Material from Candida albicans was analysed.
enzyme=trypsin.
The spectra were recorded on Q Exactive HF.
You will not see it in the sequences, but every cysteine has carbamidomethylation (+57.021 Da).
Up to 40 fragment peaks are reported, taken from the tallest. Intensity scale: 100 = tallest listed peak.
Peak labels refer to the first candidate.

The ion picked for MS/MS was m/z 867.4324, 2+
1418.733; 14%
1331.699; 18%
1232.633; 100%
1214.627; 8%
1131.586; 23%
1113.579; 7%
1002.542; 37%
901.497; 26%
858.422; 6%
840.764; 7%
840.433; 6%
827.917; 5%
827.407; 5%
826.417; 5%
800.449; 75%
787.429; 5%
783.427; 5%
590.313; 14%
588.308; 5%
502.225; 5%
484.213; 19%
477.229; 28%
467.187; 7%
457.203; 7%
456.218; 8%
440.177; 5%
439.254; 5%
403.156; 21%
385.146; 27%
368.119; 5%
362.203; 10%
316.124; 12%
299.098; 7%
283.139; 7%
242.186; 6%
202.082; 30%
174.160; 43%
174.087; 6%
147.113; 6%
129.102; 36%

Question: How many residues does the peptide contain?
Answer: Residues: 16.

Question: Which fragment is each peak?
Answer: 1232.633 is y11; 800.449 is y7; 1002.542 is y9; 129.102 is y1-H2O; 202.082 is b2; 477.229 is y4; 385.146 is b4-H2O; 901.497 is y8; 1131.586 is y10; 403.156 is b4; 484.213 is b5-H2O; 1331.699 is y12; 1418.733 is y13; 590.313 is y5; 316.124 is b3; 362.203 is y3; 1214.627 is y11-H2O; 299.098 is b3-NH3; 1113.579 is y10-H2O; 147.113 is y1; 174.087 is a2; 858.422 is prec-H2O 2+; 783.427 is y7-NH3; 439.254 is PLID internal; 502.225 is b5

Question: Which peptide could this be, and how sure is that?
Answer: NSNSVTETTPLIDNTK
Estimated probability: 99%

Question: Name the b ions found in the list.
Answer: b2, b3, b4 and b5.

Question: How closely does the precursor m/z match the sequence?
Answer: The mass error is +1.3 ppm, as the calculated m/z is 867.4312.

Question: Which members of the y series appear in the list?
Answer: y1, y3, y4, y5, y7, y8, y9, y10, y11, y12 and y13.

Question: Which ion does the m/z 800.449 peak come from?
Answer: m/z 800.449 corresponds to y7, i.e. the last 7 residues (PLIDNTK), charge 1+.